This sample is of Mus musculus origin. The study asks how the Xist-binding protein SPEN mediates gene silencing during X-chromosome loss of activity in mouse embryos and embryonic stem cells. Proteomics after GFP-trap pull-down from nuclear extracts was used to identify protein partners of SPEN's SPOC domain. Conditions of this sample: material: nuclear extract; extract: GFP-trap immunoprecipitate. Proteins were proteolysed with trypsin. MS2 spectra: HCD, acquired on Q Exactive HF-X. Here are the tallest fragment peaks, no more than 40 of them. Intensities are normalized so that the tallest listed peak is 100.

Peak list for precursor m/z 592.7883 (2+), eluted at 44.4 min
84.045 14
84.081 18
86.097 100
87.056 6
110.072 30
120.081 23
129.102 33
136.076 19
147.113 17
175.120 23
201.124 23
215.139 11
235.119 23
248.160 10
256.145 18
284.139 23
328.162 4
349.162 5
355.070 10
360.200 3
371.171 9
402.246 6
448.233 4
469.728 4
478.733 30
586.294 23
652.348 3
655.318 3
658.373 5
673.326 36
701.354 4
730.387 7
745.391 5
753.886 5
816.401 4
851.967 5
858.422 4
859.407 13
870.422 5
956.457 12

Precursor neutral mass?
In daltons, 1183.562, from (m/z − 1.00728) × 2.

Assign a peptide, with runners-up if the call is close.
EVPWSPEQGR
Confidence: very strong, 99%
Other contenders: none in contention

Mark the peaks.
673.326 is y_6; 478.733 is y_8++; 175.120 is y_1; 586.294 is y_5; 201.124 is a_2; 84.045 is immonium E-H2O; 859.407 is y_7; 956.457 is y_8; 371.171 is int(PWS); 469.728 is y_8-H2O++; 328.162 is y_6-H2O++; 360.200 is y_3; 655.318 is y_6-H2O

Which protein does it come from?
Zinc finger protein 263 (Znf263, Q8CF60), residues 329 to 338; it is shared, with other genes numbering 1.